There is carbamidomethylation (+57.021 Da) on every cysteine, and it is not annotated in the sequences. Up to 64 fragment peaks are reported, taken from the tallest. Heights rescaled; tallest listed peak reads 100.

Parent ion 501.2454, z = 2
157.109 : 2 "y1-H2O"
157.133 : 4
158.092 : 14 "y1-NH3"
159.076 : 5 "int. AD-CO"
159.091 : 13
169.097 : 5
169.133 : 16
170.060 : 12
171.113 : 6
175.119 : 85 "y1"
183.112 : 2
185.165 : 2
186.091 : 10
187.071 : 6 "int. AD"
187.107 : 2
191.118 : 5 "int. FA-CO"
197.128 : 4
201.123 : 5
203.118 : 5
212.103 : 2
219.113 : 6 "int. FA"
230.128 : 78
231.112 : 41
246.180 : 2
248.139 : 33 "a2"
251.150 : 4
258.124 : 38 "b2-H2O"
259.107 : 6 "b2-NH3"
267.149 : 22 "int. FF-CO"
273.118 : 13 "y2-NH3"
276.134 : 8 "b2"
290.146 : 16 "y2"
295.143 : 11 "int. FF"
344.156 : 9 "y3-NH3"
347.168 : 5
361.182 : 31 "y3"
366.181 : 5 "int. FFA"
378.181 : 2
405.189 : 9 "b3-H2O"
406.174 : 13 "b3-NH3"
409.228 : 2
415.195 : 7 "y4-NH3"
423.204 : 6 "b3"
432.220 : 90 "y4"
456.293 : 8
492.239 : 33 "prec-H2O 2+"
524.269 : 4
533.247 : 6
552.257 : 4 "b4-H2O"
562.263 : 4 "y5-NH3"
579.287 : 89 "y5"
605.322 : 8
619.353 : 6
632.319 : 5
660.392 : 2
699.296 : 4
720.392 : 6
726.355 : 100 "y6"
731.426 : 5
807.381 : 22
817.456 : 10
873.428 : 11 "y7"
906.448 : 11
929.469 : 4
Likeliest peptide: QFFFAADR - 99%
Formula: C48H64N12O12
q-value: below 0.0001
Protein: phosphoenolpyruvate--protein phosphotransferase (SPO3034, Q5LP18)
Residues: 633-640
Neutral mass: 1000.476 Da

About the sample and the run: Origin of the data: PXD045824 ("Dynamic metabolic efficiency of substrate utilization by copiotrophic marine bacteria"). Organisms in this study: Alteromonas macleodii and Ruegeria pomeroyi DSS-3. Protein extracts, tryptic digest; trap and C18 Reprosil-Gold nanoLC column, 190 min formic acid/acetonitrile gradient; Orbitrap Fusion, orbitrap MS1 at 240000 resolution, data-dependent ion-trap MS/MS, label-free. Recorded for this sample: strain: DSS-3; material: cells; medium: acetate. Peptides were generated by digestion with trypsin. Acquisition was done on Orbitrap Fusion.